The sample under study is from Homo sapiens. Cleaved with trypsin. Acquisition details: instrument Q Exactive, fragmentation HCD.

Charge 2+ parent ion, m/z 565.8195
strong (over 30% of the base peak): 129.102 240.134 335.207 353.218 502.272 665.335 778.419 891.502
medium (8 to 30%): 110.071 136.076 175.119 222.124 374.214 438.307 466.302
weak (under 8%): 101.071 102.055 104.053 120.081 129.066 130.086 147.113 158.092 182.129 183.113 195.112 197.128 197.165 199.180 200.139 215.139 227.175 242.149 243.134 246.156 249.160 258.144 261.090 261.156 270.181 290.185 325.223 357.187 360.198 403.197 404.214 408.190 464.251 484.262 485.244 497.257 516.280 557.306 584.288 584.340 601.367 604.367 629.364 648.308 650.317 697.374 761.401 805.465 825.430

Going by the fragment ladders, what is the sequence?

The precursor m/z of 565.8195 at charge 2+ translates to a neutral mass of 1129.624 Da.

The y ions, taken from the C-terminus, build up from water plus a proton (19.018):
y1 175.119: +156.101 = R
y2 246.156: +71.037 = A
y3 374.214: +128.058 = Q
y4 502.272: +128.058 = Q
y5 665.335: +163.063 = Y
y6 778.419: +113.084 = L/I
y7 891.502: +113.083 = L/I
From the last y ion to the intact peptide (MH+): 239.13 = a stretch of undetermined residues

b-ion series, N-terminus onward, starting at 1.007 (a proton):
b? 240.134: +239.127 = a stretch of undetermined residues
b? 353.218: +113.084 = L/I
b? 466.302: +113.084 = L/I
b? 629.364: +163.062 = Y

Together the steps give [239.127 Da]LLYQQAR, with each open stretch written as its mass. Read L as L or I.

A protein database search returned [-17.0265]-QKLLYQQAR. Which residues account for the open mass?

Gap 239.127 -> [-17.0265]-QK (239.127)
Its calculated mass is 1129.624 Da, and the precursor gives 1129.624.

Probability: 99%
Assignments: Q immonium 101.071; Y immonium 136.076; y1-NH3 158.092; y1 175.119; int. LL-CO 199.180; b2-H2O 222.124; int. LL 227.175; b2 240.134; y2 246.156; a3 325.223; b3-H2O 335.207; b3 353.218; y3-NH3 357.187; y3 374.214; a4 438.307; b4 466.302; y4-H2O 484.262; y4-NH3 485.244; y4 502.272; precursor-NH3 2+ 557.306; a5 601.367; b5 629.364; y5-NH3 648.308; y5 665.335; y6 778.419; y7 891.502